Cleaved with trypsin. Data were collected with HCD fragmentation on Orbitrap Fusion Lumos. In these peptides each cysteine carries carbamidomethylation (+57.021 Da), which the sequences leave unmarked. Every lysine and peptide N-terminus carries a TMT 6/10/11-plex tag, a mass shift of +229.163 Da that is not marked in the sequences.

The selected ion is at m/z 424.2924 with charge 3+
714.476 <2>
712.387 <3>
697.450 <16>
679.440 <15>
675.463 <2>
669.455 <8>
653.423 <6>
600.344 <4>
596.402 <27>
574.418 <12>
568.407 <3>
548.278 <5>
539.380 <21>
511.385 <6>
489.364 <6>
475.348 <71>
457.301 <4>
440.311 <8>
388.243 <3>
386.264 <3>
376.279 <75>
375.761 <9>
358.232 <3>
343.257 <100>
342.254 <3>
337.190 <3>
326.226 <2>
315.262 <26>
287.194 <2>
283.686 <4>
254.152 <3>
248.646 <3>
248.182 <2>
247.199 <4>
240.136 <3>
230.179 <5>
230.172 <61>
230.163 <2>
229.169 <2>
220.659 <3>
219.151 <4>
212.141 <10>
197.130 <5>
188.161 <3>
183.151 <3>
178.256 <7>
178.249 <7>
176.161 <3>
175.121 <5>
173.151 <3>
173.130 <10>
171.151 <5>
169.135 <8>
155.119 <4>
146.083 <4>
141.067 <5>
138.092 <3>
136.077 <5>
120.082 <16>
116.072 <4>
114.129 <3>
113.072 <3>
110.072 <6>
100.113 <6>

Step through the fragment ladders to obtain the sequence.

The neutral mass is 1269.855 Da for the 3+ precursor at m/z 424.2924.

y ions: C-terminus first, starting mass water plus a proton (19.018):
y1 376.279: +357.261 = K(+229.16)
y2 475.348: +99.069 = V
y3 574.418: +99.070 = V
y4 675.463: +101.045 = T
Remaining mass between the last y ion and MH+: 595.40 = a gap, left open

Take a proton (1.007) as the start and read the b series from the N-terminus:
b1 343.257: +342.250 = L/I with the terminal +229.16
b2 440.311: +97.054 = P
b3 539.380: +99.069 = V
b4 596.402: +57.022 = G
b5 697.450: +101.048 = T
MH+ less water exceeds the last b ion by 555.40, corresponding to a gap, left open

IPVGTVVK matches; calculated mass 1269.843 Da. The ladders do not distinguish L from I.

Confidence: confident
Peak labels: {"376.28": "y_1", "475.35": "y_2", "574.42": "y_3", "675.46": "y_4", "343.26": "b_1", "440.31": "b_2", "539.38": "b_3", "596.40": "b_4", "697.45": "b_5", "714.48": "y_5-H2O", "358.23": "y_5-NH3²⁺", "679.44": "b_5-H2O", "315.26": "a_1", "511.39": "a_3", "568.41": "a_4", "669.46": "a_5", "169.14": "internal PV-CO", "197.13": "internal PV", "254.15": "internal PVG", "230.17": "intact tag"}